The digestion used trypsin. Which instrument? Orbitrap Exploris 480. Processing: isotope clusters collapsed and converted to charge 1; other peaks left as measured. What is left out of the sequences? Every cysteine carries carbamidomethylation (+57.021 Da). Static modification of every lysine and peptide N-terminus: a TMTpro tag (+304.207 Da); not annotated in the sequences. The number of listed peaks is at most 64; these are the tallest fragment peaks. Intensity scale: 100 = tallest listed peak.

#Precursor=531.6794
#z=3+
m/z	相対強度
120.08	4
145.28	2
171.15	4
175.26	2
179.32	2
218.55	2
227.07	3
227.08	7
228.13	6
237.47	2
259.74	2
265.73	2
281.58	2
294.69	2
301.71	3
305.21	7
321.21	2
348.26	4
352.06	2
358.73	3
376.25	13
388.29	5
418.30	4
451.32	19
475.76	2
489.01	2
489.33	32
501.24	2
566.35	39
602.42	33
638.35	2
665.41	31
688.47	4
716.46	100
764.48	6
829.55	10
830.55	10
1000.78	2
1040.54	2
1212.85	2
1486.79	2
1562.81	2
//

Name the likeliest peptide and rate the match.
AILNIVVDK 99%

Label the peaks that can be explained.
int. LN 228.13 | intact tag 305.21 | a1+ 348.26 | b1+ 376.25 | y1+ 451.32 | b2+ 489.33 | y2+ 566.35 | b3+ 602.42 | y3+ 665.41 | a4+ 688.47 | b4+ 716.46 | y4+ 764.48 | b5+ 829.55 | b5+ isotope 830.55

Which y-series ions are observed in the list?
y1, y2, y3 and y4.

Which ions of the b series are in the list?
b1, b2, b3, b4 and b5.